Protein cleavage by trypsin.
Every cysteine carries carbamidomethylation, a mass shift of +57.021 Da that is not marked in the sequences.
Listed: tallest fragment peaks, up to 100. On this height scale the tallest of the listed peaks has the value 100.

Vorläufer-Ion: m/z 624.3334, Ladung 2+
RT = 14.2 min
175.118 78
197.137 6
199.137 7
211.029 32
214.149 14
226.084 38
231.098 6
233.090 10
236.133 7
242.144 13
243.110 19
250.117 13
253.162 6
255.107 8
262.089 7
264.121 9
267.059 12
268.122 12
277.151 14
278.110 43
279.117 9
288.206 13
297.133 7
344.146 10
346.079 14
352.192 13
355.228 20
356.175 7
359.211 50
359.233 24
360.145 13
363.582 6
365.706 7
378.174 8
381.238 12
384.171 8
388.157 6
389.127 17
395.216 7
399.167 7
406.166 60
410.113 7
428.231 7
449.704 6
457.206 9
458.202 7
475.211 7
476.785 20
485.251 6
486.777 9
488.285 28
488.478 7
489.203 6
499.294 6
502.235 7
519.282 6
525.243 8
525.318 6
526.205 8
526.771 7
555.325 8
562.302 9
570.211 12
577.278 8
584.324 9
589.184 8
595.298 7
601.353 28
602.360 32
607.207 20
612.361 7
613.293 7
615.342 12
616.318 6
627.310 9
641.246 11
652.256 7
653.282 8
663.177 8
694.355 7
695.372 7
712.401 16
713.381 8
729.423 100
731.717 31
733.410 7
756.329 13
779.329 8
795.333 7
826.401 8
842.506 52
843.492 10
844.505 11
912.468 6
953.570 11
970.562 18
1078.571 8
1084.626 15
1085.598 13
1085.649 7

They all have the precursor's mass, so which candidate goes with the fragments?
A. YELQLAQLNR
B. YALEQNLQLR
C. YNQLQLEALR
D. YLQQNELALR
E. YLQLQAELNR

C - YNQLQLEALR. The b and y ion matches total 3 for A, 3 for B, 9 for C, 4 for D and 3 for E.

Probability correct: 99%
Interpreted peaks:
ion	m/z
y_1	175.118
a_2	250.117
b_2	278.110
y_2	288.206
a_3	378.174
b_3-H2O	388.157
b_3	406.166
y_8-H2O^2	476.785
y_4	488.285
b_4-NH3	502.235
p-H2O^2	615.342
y_6-NH3	712.401
y_6	729.423
y_7	842.506
y_8	970.562
y_9	1084.626